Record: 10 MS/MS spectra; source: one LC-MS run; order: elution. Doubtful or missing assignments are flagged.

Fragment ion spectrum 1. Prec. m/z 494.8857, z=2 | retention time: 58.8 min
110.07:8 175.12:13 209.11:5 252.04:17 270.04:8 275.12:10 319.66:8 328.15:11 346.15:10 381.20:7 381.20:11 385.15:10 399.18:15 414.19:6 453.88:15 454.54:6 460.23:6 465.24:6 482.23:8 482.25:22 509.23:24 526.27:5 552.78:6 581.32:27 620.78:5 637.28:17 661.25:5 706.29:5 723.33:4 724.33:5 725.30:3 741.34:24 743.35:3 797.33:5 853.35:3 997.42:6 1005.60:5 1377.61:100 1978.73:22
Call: unidentified

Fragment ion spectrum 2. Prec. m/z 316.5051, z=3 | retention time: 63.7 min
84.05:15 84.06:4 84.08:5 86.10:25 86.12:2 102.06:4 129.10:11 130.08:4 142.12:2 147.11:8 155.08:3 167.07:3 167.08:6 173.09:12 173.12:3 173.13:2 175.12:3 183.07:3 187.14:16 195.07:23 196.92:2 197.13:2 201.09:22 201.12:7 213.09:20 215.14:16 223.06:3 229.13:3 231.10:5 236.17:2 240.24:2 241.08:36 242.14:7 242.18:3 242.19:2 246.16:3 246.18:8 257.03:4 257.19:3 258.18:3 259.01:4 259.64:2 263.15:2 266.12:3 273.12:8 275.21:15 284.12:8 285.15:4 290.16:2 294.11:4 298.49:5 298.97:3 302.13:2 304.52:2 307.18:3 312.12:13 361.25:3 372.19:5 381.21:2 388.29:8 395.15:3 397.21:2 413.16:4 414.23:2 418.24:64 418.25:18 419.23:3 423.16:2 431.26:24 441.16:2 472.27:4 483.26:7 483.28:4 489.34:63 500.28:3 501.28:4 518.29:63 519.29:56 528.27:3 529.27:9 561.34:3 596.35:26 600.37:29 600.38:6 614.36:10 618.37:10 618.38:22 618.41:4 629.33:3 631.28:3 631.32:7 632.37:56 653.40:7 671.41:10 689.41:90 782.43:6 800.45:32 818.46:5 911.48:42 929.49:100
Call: EEAETIKK
Reliability: 99%
Molecular formula: C40H70N10O16
Intensity explained: 30%
From protein: Large ribosomal subunit protein bL12 (rplL, P55834)
Identified fragments: 102.06: a1, 129.10: y1-H2O, 130.08: y1-NH3, 147.11: y1, 231.10: a2, 236.17: y4-H2O²⁺, 241.08: b2-H2O, 257.19: y2-H2O, 258.18: y2-NH3, 275.21: y2, 302.13: a3, 312.12: b3-H2O, 388.29: y3, 441.16: b4-H2O, 489.34: y4, 600.37: y5-H2O, 618.38: y5, 671.41: y6-H2O, 689.41: y6, 800.45: y7-H2O, 818.46: y7

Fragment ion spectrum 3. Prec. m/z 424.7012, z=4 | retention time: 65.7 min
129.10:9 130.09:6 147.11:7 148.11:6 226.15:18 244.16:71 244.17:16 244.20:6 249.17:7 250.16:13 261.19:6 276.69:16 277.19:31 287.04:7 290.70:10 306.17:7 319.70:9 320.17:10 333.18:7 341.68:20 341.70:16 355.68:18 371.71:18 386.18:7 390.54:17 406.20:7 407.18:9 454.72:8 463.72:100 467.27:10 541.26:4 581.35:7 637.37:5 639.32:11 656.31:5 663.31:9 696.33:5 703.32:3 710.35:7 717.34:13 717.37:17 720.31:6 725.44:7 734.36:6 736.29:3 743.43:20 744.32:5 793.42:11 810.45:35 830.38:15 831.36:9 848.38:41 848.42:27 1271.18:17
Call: unidentified

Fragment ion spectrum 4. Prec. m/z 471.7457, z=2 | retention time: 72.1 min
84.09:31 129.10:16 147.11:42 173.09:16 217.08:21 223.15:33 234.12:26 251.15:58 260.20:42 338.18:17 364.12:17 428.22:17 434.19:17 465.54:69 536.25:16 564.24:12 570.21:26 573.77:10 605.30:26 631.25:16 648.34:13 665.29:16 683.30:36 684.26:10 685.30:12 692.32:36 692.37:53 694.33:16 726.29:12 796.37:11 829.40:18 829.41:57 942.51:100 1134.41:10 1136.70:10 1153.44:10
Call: IHSESEIK
Reliability: 85%
Runners-up: other (confidence 15%)
Molecular formula: C40H67N11O15
Intensity explained: 39%
Identified fragments: 129.10: y1-H2O, 147.11: y1, 223.15: a2, 251.15: b2, 260.20: y2, 338.18: b3, 536.25: b5-H2O, 605.30: y5, 665.29: b6-H2O, 683.30: b6, 796.37: b7, 829.41: y7

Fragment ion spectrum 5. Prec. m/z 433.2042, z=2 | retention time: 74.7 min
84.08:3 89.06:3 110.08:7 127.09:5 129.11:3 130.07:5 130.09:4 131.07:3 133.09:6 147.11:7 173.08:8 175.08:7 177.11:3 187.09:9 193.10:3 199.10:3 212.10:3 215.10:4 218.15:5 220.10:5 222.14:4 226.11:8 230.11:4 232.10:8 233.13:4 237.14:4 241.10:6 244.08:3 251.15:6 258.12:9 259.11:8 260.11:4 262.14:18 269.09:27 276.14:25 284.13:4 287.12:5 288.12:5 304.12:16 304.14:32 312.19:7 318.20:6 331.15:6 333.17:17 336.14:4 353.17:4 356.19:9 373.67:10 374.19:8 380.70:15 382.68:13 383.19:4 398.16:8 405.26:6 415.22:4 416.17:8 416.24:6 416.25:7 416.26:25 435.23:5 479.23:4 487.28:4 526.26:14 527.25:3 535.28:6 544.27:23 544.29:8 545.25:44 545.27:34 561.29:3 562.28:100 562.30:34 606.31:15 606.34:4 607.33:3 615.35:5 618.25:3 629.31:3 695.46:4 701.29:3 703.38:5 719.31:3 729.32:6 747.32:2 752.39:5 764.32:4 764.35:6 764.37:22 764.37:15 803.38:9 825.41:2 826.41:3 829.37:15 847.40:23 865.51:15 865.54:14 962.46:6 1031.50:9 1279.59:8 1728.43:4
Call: unidentified

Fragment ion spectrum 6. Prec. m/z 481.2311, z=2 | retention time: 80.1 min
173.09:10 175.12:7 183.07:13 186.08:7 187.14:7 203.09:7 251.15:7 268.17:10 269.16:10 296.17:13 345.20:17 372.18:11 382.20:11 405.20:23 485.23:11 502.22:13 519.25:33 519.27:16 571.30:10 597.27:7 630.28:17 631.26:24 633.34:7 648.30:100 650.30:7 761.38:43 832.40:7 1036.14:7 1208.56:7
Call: EAIENTER
Reliability: 95%
Molecular formula: C38H64N12O17
Intensity explained: 63%
From protein: Valine--tRNA ligase (valS, P56000)
Identified fragments: 173.09: a2, 175.12: y1, 372.18: y6-H2O²⁺, 405.20: y3, 502.22: y4-NH3, 519.25: y4, 630.28: y5-H2O, 631.26: y5-NH3, 648.30: y5, 761.38: y6, 832.40: y7

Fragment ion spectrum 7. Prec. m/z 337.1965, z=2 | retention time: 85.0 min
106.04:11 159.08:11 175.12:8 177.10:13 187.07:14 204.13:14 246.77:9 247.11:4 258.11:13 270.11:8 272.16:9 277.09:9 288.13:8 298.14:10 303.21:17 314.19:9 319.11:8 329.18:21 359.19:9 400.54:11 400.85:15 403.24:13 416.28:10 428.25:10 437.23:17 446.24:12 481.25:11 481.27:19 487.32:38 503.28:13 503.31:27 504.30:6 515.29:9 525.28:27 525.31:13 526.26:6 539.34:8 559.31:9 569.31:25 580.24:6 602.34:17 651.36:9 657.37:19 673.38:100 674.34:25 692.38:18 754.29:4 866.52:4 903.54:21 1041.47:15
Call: ADALVGK
Reliability: 80%
Runners-up: other (confidence 20%)
Identified fragments: 187.07: b2, 204.13: y2, 258.11: b3, 303.21: y3, 487.32: y5, 602.34: y6

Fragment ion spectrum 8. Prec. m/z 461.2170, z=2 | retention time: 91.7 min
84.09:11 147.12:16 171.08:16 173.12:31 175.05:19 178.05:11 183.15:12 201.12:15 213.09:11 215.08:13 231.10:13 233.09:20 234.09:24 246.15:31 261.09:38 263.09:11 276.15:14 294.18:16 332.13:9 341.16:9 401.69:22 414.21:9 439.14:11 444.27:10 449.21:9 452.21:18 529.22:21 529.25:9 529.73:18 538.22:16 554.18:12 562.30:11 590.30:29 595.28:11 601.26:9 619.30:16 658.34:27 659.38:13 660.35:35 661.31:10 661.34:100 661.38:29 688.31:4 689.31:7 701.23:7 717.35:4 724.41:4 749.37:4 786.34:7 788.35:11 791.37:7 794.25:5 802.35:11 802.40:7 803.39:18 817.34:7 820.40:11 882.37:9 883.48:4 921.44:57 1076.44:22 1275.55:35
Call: unidentified

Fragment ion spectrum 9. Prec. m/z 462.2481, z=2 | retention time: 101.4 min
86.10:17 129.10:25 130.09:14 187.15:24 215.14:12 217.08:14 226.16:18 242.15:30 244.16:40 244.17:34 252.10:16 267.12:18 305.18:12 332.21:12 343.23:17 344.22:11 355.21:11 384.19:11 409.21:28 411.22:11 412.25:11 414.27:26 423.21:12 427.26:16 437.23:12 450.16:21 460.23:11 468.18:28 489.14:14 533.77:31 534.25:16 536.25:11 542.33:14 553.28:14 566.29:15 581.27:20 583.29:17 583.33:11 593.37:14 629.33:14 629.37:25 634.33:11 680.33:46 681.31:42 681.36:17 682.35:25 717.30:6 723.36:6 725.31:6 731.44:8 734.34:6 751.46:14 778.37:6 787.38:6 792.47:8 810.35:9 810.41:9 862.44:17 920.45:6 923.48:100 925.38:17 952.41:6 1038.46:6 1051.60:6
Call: GDASHLVPK
Reliability: 65%
Runners-up: other (confidence 35%)
Identified fragments: 86.10: immonium L/I, 129.10: y1-H2O, 130.09: y1-NH3, 244.16: y2, 343.23: y3, 450.16: b5-H2O, 468.18: b5, 581.27: b6, 593.37: y5, 680.33: b7, 751.46: y7, 923.48: prec

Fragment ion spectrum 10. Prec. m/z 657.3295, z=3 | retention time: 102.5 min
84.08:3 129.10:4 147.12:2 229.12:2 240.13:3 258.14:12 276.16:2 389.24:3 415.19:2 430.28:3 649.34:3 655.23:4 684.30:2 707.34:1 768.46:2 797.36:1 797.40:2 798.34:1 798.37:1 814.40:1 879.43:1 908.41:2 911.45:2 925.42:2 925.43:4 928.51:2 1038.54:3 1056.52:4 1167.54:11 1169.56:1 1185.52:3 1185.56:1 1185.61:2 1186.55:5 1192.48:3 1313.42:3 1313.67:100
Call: no confident match

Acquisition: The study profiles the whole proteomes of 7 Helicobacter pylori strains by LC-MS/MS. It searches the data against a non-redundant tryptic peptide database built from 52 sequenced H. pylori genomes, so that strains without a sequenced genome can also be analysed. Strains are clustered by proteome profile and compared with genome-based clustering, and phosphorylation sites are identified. Sample conditions: organism: Helicobacter pylori. The sample was digested using trypsin.